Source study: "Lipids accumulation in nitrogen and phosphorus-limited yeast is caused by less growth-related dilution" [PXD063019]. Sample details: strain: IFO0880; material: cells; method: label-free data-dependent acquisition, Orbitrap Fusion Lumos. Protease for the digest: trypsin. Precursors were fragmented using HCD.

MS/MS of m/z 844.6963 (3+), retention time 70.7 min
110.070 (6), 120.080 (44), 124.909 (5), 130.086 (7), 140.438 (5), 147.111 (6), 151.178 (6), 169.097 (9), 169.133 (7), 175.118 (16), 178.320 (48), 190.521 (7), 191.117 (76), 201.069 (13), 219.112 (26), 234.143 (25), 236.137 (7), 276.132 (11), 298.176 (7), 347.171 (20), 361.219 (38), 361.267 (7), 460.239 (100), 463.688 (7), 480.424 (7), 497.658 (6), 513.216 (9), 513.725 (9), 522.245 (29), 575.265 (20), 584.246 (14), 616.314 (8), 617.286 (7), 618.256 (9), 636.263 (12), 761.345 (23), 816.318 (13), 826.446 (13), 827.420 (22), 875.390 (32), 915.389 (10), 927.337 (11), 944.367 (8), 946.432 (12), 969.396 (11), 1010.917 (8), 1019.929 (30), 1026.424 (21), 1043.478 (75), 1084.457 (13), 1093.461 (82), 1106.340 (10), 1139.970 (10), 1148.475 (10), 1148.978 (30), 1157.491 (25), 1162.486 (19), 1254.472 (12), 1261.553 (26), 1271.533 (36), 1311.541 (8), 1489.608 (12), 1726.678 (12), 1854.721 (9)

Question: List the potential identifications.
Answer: AFQFTDEHGEVC[Nethylmaleimide]PANWDPESK (0.99)

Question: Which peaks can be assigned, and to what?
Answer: 110.070 (H immonium); 120.080 (F immonium); 130.086 (y1-NH3); 147.111 (y1); 169.097 (int. PA); 191.117 (a2); 219.112 (b2); 234.143 (y2); 276.132 (int. FQ); 347.171 (b3); 460.239 (y4); 513.725 (y9-NH3^2+); 522.245 (y9^2+); 575.265 (y5); 584.246 (int. PANWD); 636.263 (y10^2+); 761.345 (y6); 875.390 (y7); 946.432 (y8); 969.396 (y16^2+); 1010.917 (y17-H2O^2+); 1019.929 (y17^2+); 1043.478 (y9); 1084.457 (y18-H2O^2+); 1093.461 (y18^2+); 1148.475 (y19-H2O^2+); 1148.978 (y19-NH3^2+); 1157.491 (y19^2+); 1162.486 (b10); 1261.553 (b11); 1271.533 (y10); 1489.608 (b12)